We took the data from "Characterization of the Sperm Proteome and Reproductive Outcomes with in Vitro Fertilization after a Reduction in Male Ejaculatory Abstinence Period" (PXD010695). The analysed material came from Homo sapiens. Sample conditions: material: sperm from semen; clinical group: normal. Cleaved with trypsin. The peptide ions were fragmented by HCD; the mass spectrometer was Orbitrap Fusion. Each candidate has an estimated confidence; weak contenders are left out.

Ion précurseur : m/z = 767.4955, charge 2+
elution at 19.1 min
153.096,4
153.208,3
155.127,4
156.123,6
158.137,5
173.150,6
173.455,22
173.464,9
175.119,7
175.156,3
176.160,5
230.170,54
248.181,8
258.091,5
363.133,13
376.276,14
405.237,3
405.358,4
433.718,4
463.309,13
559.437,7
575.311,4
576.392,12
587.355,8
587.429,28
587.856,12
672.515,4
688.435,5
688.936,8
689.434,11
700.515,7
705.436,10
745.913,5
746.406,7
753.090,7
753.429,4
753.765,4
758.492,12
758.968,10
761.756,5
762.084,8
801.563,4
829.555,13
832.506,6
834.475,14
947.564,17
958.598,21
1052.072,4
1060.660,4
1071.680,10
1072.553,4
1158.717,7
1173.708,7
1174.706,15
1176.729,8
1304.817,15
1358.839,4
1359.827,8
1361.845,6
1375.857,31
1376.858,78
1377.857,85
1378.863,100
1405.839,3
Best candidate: (+229.16)-K(+229.16)IEELSK(+229.16)
Chance of being right: 0.95
Alternative assignments: (+229.16)-K(+229.16)LEELSK(+229.16), 0.05
PTMs: a TMT 6/10/11-plex tag on the N-terminus, a TMT 6/10/11-plex tag on K1 and a TMT 6/10/11-plex tag on K7
Calculated mass: 1532.9746 Da
Precursor error: +1.2 ppm
Backbone bonds with an ion: 6 of 6
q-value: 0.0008
What each peak is for the leading candidate:
* 230.170 = cleaved tag
* 376.276 = y1
* 463.309 = y2
* 559.437 = a1
* 576.392 = y3
* 587.429 = b1
* 672.515 = a2
* 700.515 = b2
* 705.436 = y4
* 758.492 = prec-H2O 2+
* 801.563 = a3
* 829.555 = b3
* 834.475 = y5
* 947.564 = y6
* 958.598 = b4
* 1071.680 = b5
* 1158.717 = b6